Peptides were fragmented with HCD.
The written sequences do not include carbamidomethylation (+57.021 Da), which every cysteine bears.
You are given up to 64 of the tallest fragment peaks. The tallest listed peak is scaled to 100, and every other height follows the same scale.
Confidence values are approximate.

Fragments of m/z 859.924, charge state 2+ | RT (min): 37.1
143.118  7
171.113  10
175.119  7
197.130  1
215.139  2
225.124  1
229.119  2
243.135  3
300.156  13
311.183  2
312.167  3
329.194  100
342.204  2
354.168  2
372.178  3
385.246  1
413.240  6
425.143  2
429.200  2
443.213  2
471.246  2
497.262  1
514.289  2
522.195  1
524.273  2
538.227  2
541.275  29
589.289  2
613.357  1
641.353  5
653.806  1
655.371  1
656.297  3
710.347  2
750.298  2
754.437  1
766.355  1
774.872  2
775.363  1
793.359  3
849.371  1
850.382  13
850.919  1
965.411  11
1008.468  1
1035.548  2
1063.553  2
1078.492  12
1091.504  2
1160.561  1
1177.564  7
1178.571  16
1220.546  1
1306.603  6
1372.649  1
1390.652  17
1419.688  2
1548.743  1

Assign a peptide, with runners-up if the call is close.
AVELEVLDGHDPDPGR
How sure: 99%
Other candidates: none close

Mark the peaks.
175.119 y1, 329.194 y3, 541.275 y5, 656.297 y6, 793.359 y7, 850.382 y8, 965.411 y9, 1078.492 y10, 1177.564 y11, 589.289 y11^2, 1306.603 y12, 653.806 y12^2, 1419.688 y13, 710.347 y13^2, 1548.743 y14, 774.872 y14^2, 171.113 b2, 300.156 b3, 413.240 b4, 641.353 b6, 754.437 b7, 1063.553 b10, 1178.571 b11, 1390.652 b13, 311.183 y3-18, 312.167 y3-17, 766.355 y14-17^2, 524.273 b5-18, 1160.561 b11-18, 1372.649 b13-18, 143.118 a2, 385.246 a4, 613.357 a6, 1035.548 a10, 850.919 precursor-18^2, 215.139 int. EL-28, 225.124 int. EL-18, 229.119 int. VE, 243.135 int. EL, 342.204 int. VEL, 354.168 int. ELE-18, 372.178 int. ELE, 425.143 int. DGHD, 471.246 int. VELE

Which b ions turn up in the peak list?
b2, b3, b4, b6, b7, b10, b11 and b13.

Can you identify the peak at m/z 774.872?
Ion: y14^2. m/z: 774.872. Corresponds to the last 14 residues (ELEVLDGHDPDPGR), charge 2+.

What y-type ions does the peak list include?
y1, y3, y5, y6, y7, y8, y9, y10, y11, y12, y13 and y14.

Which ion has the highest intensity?
Peak at m/z 329.194, assigned y3: the last 3 residues (PGR), charge 1+.